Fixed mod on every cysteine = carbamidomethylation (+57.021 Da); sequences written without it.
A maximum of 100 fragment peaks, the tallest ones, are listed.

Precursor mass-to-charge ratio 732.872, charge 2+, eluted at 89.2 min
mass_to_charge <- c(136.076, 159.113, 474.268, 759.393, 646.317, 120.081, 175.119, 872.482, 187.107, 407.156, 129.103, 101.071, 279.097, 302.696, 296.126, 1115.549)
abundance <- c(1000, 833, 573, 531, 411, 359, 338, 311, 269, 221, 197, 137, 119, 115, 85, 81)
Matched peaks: imm Q at 101.071, imm Y at 136.076, a2 at 159.113, y1 at 175.119, b2 at 187.107, int(YD) at 279.097, int(YDQ) at 407.156, y4 at 474.268, y6 at 646.317, y7 at 759.393, y8 at 872.482, y10 at 1115.549
Proposed peptide: SVYDQLLGDGIER 99%
Molecular formula: C63H101N17O23
Theoretical neutral mass: 1463.7256 Da
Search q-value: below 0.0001
Observed mass: 1463.729 Da
Order not shown by the fragments: S1-V2, D4-Q5, G8-D9, G10-E12

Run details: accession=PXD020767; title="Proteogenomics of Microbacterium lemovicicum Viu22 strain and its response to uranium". This one is from Microbacterium sp. LEw-1055. Peptides were produced with trypsin as the protease. The instrument used was Q Exactive HF.